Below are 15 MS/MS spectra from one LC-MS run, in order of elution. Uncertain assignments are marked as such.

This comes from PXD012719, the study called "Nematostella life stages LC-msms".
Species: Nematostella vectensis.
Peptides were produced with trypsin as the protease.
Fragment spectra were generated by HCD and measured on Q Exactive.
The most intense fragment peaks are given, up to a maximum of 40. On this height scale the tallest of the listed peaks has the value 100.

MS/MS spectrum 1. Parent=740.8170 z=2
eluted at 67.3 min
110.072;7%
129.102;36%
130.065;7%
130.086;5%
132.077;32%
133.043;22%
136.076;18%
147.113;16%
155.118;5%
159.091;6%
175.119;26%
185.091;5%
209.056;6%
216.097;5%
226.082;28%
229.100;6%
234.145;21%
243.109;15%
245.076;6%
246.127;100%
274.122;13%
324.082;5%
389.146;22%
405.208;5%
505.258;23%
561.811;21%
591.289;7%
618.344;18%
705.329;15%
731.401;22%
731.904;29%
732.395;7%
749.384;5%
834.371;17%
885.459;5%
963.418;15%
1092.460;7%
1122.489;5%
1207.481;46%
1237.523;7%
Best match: NQDEDEMLGDVSK with an M+1 precursor
Confidence: 99%
Bonds covered: 7 of 12
Fragment ions:
129.102 → y1-H2O
130.086 → y1-NH3
147.113 → y1
226.082 → b2-NH3
234.145 → y2
243.109 → b2
505.258 → y5
618.344 → y6
749.384 → y7
1122.489 → y10
1237.523 → y11

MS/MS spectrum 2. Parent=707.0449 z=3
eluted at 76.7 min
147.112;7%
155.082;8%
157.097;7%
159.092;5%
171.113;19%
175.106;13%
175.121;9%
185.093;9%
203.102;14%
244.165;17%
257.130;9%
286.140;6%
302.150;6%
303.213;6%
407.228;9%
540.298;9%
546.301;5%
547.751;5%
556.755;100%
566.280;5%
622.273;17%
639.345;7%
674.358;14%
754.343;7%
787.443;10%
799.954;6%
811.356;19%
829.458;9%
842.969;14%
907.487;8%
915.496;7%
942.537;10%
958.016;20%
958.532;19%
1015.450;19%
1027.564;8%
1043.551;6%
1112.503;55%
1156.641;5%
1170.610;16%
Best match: TTTESALKELQQLQNEKR with an M+2 precursor
Confidence: 99%
Bonds covered: 11 of 17
Fragment ions:
175.106 → a2
175.121 → y1
185.093 → b2-H2O
203.102 → b2
286.140 → b3-H2O
303.213 → y2
546.301 → y4
674.358 → y5
787.443 → y6
842.969 → y14^2+
907.487 → y15^2+
915.496 → y7
958.016 → y16^2+
1043.551 → y8
1156.641 → y9

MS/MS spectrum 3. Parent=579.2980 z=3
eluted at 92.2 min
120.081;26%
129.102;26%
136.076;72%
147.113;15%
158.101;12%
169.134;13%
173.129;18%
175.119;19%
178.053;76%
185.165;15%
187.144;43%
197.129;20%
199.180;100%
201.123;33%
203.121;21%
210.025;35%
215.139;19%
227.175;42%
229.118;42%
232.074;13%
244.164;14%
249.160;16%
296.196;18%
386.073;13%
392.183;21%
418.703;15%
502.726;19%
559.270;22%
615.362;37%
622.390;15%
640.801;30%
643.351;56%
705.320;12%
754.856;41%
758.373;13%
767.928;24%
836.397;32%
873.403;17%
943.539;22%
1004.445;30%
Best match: VPVVINYNPSC(cam)TFPK with an M+1 precursor
Confidence: 35%
Could also be: VPVVINYN(deam)PSC(cam)TFPK, 35%; VPVVIN(deam)YNPSC(cam)TFPK, 10%
Deamidation and a 13C precursor both add about 1 Da.
Fragment ions under the best match:
120.081 → Imm-F
129.102 → y1-H2O
136.076 → Imm-Y
147.113 → y1
169.134 → a2
197.129 → b2
244.164 → y2
296.196 → b3
418.703 → y7^2+
622.390 → b6
836.397 → y7

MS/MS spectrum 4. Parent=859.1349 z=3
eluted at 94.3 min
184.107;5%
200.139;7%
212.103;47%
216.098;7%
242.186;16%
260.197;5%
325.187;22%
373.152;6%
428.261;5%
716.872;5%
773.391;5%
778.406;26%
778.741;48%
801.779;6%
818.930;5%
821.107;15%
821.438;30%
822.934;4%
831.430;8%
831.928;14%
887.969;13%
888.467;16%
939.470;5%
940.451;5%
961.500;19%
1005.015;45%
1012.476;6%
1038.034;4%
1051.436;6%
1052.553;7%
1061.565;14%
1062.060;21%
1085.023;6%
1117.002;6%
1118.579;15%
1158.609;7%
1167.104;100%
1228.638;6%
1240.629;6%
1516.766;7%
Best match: IKPNISFLTQC(cam)RPLSVSMGNAIK with an M+1 precursor
Confidence: 90%
Bonds covered: 10 of 22
Fragment ions:
184.107 → internal-PN-CO
212.103 → internal-PN
242.186 → b2
260.197 → y2
325.187 → internal-PNI
716.872 → y13^2+
778.406 → y21^3+
778.741 → y21^3+ iso1
821.107 → y22^3+
821.438 → y22^3+ iso1
831.430 → y15^2+
831.928 → y15^2+ iso1
887.969 → y16^2+
888.467 → y9-H2O
961.500 → y17^2+
1005.015 → y18^2+
1052.553 → y19-H2O^2+
1061.565 → y19^2+
1062.060 → y19^2+ iso1
1118.579 → y20^2+
1167.104 → y21^2+

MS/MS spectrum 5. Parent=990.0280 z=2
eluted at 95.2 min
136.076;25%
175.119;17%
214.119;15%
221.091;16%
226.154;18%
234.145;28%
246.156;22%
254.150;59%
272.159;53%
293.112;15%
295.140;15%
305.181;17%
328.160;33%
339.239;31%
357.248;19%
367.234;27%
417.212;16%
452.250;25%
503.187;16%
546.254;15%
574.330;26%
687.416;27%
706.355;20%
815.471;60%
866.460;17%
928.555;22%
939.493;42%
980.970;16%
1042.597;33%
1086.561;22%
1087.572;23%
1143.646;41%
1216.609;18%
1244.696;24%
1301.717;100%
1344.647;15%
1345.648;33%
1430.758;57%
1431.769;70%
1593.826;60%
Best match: IGTIYEGTTNIQLNTIAR with an M+1 precursor
Confidence: 90%
Bonds covered: 13 of 17
Fragment ions:
136.076 → Imm-Y
175.119 → y1
246.156 → y2
254.150 → b3-H2O
272.159 → b3
293.112 → internal-YE
367.234 → b4-H2O
574.330 → y5
687.416 → y6
815.471 → y7
928.555 → y8
1042.597 → y9
1143.646 → y10
1244.696 → y11
1301.717 → y12
1430.758 → y13
1431.769 → y13 iso1
1593.826 → y14

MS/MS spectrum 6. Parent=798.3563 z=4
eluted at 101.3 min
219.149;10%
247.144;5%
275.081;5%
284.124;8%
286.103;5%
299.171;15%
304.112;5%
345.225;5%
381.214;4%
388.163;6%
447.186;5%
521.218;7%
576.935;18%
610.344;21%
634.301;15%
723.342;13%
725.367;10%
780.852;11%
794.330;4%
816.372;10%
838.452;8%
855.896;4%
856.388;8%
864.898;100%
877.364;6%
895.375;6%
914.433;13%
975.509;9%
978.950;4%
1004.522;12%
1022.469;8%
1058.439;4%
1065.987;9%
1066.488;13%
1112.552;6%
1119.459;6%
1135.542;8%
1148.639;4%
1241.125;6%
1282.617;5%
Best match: FVC(cam)NIC(cam)TYSSEVPADYFC(cam)HLDHQGLR with an M+2 precursor
Confidence: 99%
Bonds covered: 20 of 25
Fragment ions:
219.149 → a2
247.144 → b2
275.081 → internal-C(cam)N
284.124 → internal-PAD
286.103 → internal-SSE-H2O
299.171 → internal-QGL
304.112 → internal-SSE
345.225 → y3
388.163 → internal-C(cam)NI
447.186 → internal-PADY
521.218 → b4
576.935 → y14^3+
610.344 → y5
634.301 → b5
723.342 → y11^2+
725.367 → y6
780.852 → y12^2+
794.330 → b6
816.372 → y13^2+
838.452 → y7
855.896 → y14-H2O^2+
856.388 → y14-NH3^2+
864.898 → y14^2+
877.364 → b7-H2O
895.375 → b7
914.433 → y15^2+
975.509 → y8
978.950 → y16^2+
1022.469 → y17^2+
1058.439 → b8
1065.987 → y18^2+
1066.488 → y18^2+ iso1
1135.542 → y9
1282.617 → y10

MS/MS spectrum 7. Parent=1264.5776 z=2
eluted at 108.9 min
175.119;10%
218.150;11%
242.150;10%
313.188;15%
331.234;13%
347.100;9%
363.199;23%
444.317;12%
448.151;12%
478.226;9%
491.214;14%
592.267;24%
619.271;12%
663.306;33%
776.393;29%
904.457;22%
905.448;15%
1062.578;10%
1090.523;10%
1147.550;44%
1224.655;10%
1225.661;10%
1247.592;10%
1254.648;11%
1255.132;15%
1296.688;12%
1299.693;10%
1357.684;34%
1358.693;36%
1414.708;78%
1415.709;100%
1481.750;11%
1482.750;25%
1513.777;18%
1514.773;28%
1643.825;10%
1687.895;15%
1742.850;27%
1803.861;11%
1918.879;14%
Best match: YLTC(cam)ADC(cam)EVGPIGWQLANDSTR with an M+2 precursor
Confidence: 99%
Bonds covered: 12 of 21
Fragment ions:
175.119 → y1
242.150 → internal-QL
313.188 → internal-QLA
347.100 → internal-C(cam)AD
363.199 → y3
448.151 → internal-TC(cam)AD
478.226 → y4
592.267 → y5
663.306 → y6
776.393 → y7
904.457 → y8
1090.523 → y9
1147.550 → y10
1357.684 → y12
1358.693 → y12 iso1
1414.708 → y13
1415.709 → y13 iso1
1513.777 → y14
1514.773 → y14 iso1

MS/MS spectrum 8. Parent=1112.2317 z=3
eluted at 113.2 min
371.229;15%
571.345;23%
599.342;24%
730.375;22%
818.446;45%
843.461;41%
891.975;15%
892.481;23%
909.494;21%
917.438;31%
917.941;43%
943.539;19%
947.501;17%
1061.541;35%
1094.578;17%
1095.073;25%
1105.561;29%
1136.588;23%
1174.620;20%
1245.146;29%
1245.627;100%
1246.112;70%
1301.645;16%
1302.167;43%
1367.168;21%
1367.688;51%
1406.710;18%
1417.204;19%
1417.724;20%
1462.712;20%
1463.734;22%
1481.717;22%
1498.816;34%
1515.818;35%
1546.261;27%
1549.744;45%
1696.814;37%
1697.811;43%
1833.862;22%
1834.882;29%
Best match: KIEEVMIGEDKLIHFSGC(cam)ALNEAC(cam)TVVIR with an M+3 precursor
Confidence: 90%
Bonds covered: 13 of 28
Fragment ions:
371.229 → b3
571.345 → a5
599.342 → b5
730.375 → b6
818.446 → y7
843.461 → b7
891.975 → b15^2+
892.481 → b15^2+ iso1
917.438 → y16^2+
917.941 → y16^2+ iso1
947.501 → y8
1061.541 → y9
1094.578 → y19^2+
1095.073 → y19^2+ iso1
1105.561 → precursor-NH3^3+
1174.620 → y10
1301.645 → y23^2+
1367.168 → y24^2+
1462.712 → y13
1498.816 → b13
1549.744 → y14
1696.814 → y15
1697.811 → y15 iso1
1833.862 → y16

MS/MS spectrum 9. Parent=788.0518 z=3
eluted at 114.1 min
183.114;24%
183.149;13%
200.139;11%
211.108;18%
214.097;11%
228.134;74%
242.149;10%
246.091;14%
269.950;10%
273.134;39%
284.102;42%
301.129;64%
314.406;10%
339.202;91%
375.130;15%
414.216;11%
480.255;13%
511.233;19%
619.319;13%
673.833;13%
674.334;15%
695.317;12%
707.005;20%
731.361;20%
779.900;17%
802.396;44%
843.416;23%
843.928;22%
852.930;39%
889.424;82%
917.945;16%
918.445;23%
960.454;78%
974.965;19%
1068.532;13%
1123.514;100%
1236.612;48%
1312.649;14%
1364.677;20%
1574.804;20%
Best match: LNWNMEPLQLYASAHNFGTR
Confidence: 75%
Fragment ions:
200.139 → a2
211.108 → b2-NH3
228.134 → b2
242.149 → internal-LQ
246.091 → internal-NM
273.134 → internal-NW-CO
301.129 → internal-NW
339.202 → internal-PLQ
375.130 → internal-NME
414.216 → b3
480.255 → y4
511.233 → b4-NH3
673.833 → y12-H2O^2+
674.334 → y12-NH3^2+
731.361 → y6
802.396 → y7
843.416 → y15-H2O^2+
843.928 → y15-NH3^2+
889.424 → y8
917.945 → y16^2+
918.445 → y16^2+ iso1
960.454 → y9
974.965 → y17^2+
1123.514 → y10
1236.612 → y11
1364.677 → y12
1574.804 → y14

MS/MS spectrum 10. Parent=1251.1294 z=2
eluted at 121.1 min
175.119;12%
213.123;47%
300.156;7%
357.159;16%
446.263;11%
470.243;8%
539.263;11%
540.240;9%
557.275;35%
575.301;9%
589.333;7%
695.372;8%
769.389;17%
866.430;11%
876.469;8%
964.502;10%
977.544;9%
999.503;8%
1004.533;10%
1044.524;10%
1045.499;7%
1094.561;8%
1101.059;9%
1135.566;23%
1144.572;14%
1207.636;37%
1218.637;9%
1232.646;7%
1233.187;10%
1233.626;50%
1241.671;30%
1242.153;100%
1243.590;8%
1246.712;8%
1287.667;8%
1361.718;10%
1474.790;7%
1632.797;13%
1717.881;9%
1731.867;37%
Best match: TVMGSVSDFIIHHAHVPVC(cam)ISPP with an M+1 precursor
Confidence: 90%
Bonds covered: 6 of 22
Fragment ions:
213.123 → y2
300.156 → y3
357.159 → internal-PVC(cam)
470.243 → internal-PVC(cam)I
557.275 → b6-H2O
769.389 → y7
866.430 → b16^2+
964.502 → b18^2+
1044.524 → b19^2+
1101.059 → b20^2+
1135.566 → b21-H2O^2+
1144.572 → b21^2+
1632.797 → b15
1731.867 → b16

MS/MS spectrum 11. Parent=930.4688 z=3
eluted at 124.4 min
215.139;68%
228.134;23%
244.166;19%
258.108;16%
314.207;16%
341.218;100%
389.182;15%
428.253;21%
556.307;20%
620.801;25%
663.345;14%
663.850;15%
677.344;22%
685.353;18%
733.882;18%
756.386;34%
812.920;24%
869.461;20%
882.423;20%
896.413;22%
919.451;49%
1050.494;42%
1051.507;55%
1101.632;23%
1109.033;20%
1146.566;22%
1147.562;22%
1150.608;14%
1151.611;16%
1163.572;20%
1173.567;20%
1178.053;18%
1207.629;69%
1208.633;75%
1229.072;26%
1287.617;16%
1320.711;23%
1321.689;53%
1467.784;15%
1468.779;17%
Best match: AKEFLDLGHNDLISALMYAEGASPPK with an M+2 precursor
Confidence: 90%
Bonds covered: 12 of 25
Fragment ions:
244.166 → y2
258.108 → internal-AEG
314.207 → internal-LIS
341.218 → y3
428.253 → y4
556.307 → y6
620.801 → b11^2+
677.344 → b12^2+
685.353 → y7
733.882 → b13^2+
756.386 → y8
812.920 → b15^2+
869.461 → b16^2+
919.451 → y9
1050.494 → y10
1163.572 → y11

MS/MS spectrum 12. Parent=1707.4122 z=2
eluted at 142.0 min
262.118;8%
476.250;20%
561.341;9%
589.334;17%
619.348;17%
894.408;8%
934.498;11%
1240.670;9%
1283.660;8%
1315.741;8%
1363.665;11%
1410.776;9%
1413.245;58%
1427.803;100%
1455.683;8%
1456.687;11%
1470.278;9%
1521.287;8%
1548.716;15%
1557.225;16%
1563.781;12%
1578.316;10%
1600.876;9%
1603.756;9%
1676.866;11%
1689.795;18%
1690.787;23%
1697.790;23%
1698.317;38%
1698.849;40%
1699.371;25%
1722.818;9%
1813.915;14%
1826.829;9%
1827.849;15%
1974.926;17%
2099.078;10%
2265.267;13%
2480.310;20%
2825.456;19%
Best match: TLFNIPFTPK(cam)VTLAHLTVVQELC(cam)DMDLLK
Confidence: 40%
Fragment ions:
476.250 → b4
561.341 → a5
589.334 → b5
619.348 → y5
894.408 → y7
934.498 → b8
1240.670 → y21^2+
1315.741 → b11
1363.665 → y11
1413.245 → y24^2+
1521.287 → b26^2+
1563.781 → y13
1676.866 → y14
1813.915 → y15
2099.078 → y18
2480.310 → y21
2825.456 → y24

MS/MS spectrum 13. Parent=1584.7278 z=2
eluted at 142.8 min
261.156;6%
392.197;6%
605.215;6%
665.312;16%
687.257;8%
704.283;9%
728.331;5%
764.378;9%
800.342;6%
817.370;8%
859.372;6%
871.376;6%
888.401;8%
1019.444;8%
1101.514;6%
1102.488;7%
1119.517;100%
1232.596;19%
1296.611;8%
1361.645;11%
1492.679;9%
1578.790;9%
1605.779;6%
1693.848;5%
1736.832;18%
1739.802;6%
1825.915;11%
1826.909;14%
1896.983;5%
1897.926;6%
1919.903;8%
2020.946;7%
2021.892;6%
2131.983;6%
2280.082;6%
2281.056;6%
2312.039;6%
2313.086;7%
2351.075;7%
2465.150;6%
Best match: AC(cam)MNQVLAMQTGQELMEIPEEVC(cam)LMNK with an M+1 precursor
Confidence: 98%
Bonds covered: 16 of 26
Fragment ions:
261.156 → y2
392.197 → y3
605.215 → b5
665.312 → y5
687.257 → b6-NH3
704.283 → b6
728.331 → internal-PEEVC(cam)L
764.378 → y6
800.342 → b7-NH3
817.370 → b7
871.376 → b8-NH3
888.401 → b8
1019.444 → b9
1101.514 → y9-H2O
1102.488 → y9-NH3
1119.517 → y9
1232.596 → y10
1361.645 → y11
1492.679 → y12
1605.779 → y13
1919.903 → y16
2020.946 → y17
2131.983 → y18-NH3
2351.075 → y20

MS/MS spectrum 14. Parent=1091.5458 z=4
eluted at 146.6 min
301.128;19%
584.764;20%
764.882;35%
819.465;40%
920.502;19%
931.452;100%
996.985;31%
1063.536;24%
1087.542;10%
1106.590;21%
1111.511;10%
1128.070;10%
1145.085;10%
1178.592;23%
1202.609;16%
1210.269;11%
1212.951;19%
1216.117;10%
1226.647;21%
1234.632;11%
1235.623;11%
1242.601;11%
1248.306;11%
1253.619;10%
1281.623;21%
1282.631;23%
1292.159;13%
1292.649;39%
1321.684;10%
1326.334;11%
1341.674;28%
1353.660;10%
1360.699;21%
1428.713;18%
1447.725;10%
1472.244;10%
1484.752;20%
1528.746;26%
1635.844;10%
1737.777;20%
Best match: SWMHNDLQVGLLGTQVDLTYDYEHLGTTAETLKDILSGK with an M+1 precursor
Confidence: 60%
Fragment ions:
584.764 → b10^2+
1111.511 → b9
1128.070 → b20-NH3^2+
1234.632 → y22^2+
1253.619 → a11
1281.623 → b11
1282.631 → b34^3+
1292.159 → y23^2+
1341.674 → y24^2+
1447.725 → y26-NH3^2+
1484.752 → y27^2+

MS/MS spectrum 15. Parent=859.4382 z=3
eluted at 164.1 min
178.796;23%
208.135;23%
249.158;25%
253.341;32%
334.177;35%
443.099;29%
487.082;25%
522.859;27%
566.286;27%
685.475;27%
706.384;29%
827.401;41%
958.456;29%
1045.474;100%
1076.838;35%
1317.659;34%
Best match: IYGVDGGLLNISDVISMFNGYQAK with an M+2 precursor
Confidence: 90%
Bonds covered: 6 of 23
Fragment ions:
249.158 → a2
334.177 → b3
566.286 → y5
827.401 → y7
958.456 → y8
1045.474 → y9
1317.659 → b13